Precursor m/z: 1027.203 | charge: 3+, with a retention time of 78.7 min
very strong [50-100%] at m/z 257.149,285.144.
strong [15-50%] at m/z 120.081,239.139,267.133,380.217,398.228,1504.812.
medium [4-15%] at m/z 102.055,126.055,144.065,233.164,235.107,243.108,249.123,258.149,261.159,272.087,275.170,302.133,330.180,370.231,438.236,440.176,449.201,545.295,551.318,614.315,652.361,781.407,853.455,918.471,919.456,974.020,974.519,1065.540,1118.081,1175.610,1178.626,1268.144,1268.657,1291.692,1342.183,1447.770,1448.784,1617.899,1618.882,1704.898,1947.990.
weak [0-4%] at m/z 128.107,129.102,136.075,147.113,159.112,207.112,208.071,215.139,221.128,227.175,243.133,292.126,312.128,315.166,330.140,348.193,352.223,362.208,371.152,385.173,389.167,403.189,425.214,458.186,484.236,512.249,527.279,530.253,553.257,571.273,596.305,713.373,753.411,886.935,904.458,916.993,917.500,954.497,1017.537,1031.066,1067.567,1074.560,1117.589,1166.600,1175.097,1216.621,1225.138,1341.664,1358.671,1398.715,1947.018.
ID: (ac)-EILFSVDSSINQSIGGVILFHETLYQK 80%; something else 20%
Observed mass: 3078.587 Da
What each peak is: E immonium = 102.055, F immonium = 120.081, y1-H2O = 129.102, Y immonium = 136.075, a1 = 144.065, y1 = 147.113, internal FS-CO = 207.112, internal TL = 215.139, internal IL = 227.175, internal LF-CO = 233.164, internal FS = 235.107, internal NQ = 243.108, a2 = 257.149, y2-NH3 = 258.149, internal LF = 261.159, b2-H2O = 267.133, y2 = 275.170, b2 = 285.144, internal YQ = 292.126, internal SVD = 302.133, internal NQS-H2O = 312.128, internal SIN = 315.166, internal NQS = 330.140, internal LFS-H2O = 330.180, internal LFS = 348.193, a3 = 370.231, b3-H2O = 380.217, internal SVDS = 389.167, b3 = 398.228, y3 = 438.236, internal FSVD = 449.201, b4-H2O = 527.279, b4 = 545.295, y4 = 551.318, b5-H2O = 614.315, y5 = 652.361, b6-H2O = 713.373, y6 = 781.407, y16++ = 916.993, y16++ iso1 = 917.500, y7 = 918.471, y17++ = 974.020, y17++ iso1 = 974.519, y8 = 1065.540, y20++ = 1117.589, y21-NH3++ = 1166.600, y21++ = 1175.097, y9 = 1178.626, y23++ = 1268.144, y10 = 1291.692, b12-NH3 = 1358.671, y12 = 1447.770, y12 iso1 = 1448.784, y13 = 1504.812, y14 = 1617.899, y15 = 1704.898, y17 = 1947.018

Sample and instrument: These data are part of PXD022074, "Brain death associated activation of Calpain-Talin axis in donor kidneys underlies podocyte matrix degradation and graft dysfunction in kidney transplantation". The biological material was derived from Homo sapiens. The sample: run type: fraction series; material: kidney cortex biopsy, pooled; fraction: gel slice 15. The enzyme used for digestion was trypsin. The mass spectrometer used for acquisition was Q Exactive HF.